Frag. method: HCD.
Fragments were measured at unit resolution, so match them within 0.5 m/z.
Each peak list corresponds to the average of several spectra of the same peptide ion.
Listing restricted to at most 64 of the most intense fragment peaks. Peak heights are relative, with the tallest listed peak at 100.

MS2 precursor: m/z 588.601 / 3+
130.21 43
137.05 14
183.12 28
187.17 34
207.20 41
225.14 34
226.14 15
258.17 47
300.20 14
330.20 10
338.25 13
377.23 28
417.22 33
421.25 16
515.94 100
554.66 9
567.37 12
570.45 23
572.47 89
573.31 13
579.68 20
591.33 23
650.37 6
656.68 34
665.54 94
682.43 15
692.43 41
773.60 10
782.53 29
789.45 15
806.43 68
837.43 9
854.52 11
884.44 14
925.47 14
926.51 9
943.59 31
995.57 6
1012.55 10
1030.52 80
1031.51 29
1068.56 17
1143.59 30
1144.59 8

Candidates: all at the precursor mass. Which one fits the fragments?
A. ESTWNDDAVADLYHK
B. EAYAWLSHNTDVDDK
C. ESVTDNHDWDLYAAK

Answer: B (EAYAWLSHNTDVDDK). Matched b and y ions: 4 for A, 11 for B and 4 for C.

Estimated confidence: almost certain, 99%
Fragment matches: y3 (377.23); y5 (591.33); y6 (692.43); y7 (806.43); y8 (943.59); y9 (1030.52); y9^2 (515.94); y10 (1143.59); y10^2 (572.47); y11^2 (665.54); y13^2 (782.53); y8-18 (925.47); y9-18 (1012.55); y13-18^2 (773.60); b2-18 (183.12); b4-18 (417.22); y8-18 13C (926.51); y9 13C (1031.51); y10 13C (1144.59)